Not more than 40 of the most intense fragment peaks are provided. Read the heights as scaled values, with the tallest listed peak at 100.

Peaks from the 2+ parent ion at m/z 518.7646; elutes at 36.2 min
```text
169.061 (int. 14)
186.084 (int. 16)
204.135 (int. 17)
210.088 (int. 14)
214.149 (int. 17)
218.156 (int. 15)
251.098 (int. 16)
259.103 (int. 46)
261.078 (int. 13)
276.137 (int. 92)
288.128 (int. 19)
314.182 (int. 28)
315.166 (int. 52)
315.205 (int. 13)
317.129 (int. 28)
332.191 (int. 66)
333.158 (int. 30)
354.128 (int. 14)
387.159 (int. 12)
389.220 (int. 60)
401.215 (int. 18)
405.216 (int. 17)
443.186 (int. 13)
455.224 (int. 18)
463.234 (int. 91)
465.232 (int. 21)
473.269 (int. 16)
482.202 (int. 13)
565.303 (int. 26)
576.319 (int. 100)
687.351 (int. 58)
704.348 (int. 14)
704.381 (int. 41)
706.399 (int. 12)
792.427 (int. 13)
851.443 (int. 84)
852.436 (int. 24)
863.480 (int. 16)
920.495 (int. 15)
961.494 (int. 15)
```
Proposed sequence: GQFQLMQGK, confident
Modified residues: none
Molecular formula: C45H73N13O13S
Mass error: -2.4 ppm
Intensity explained: 64%
Bonds covered: 6 of 8
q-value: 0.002
From protein: Isovaleryl-CoA dehydrogenase, mitochondrial (Ivd, P12007)
Species: Rattus norvegicus
Precursor neutral mass: 1035.515 Da
Peptide ends: one end was not made by the enzyme
Assignments:
576.319,y5
276.137,QF internal
463.234,y4
851.443,y7
332.191,y3
389.220,FQL internal
687.351,y6-17
315.166,y3-17
704.381,y6
333.158,b3
314.182,y3-18
317.129,MQG internal
204.135,y2
186.084,b2
169.061,b2-17

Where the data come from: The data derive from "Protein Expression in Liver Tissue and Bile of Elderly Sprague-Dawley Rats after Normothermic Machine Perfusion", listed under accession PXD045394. The sample was sourced from Rattus norvegicus. Sample conditions: strain: Sprague-Dawley; material: liver tissue. Protein digestion was performed with trypsin. The experiment used impact II as its mass spectrometer.